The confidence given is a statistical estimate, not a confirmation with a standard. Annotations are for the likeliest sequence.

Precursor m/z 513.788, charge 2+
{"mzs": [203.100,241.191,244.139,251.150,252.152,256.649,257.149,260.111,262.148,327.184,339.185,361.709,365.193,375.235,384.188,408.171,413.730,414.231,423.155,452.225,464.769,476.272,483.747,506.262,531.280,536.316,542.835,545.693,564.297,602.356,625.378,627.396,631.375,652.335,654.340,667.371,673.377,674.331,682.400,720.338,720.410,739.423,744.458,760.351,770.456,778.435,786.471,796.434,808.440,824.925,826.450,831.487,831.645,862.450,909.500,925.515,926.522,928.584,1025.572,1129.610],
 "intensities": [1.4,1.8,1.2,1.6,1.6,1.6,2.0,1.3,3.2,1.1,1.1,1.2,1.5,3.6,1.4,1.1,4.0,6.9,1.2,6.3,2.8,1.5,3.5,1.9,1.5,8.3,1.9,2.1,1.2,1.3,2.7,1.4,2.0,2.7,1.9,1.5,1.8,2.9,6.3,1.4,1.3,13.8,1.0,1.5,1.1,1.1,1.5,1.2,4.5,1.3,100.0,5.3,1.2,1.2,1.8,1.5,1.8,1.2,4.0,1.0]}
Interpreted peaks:
826.450  y8
739.423  y7
682.400  y6
808.440  y8-H2O
413.730  y8^2
375.235  y3
262.148  y2
625.378  y5
652.335  b7
251.150  int IH
365.193  int GGIH
925.515  y9
384.188  b5-H2O
244.139  y2-H2O
Interpretation: TVSGGIHISR
ID confidence: 0.99
Could also be: -
Modified residues: none | Chemical formula: C43H75N15O14 | Calculated monoisotopic mass: 1025.5618 Da | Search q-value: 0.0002 | Source protein: Fatty acid synthase (Fasn, P19096) | Protein positions: 1088-1097 | Termini: one end was not made by the enzyme | Order taken from the database: I6-H7, S9-R10

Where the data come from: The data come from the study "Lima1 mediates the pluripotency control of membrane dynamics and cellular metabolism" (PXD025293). Biological source: Mus musculus. Proximity-biotinylated lysates (1 mg) digested with LysC/trypsin; biotinylated peptides enriched with anti-biotin antibody beads; C18 Stage tips; nanoElute C18 90 min gradient; timsTOF Pro positive mode PASEF. Sample details: treatment: proximity-dependent biotinylation of Lima1 interactors; extract: anti-biotin antibody enrichment of biotinylated peptides. Proteolysis was carried out with trypsin. Instrument of acquisition: timsTOF Pro. Fragment peaks have been charge-reduced to 1+ wherever their charge could be determined.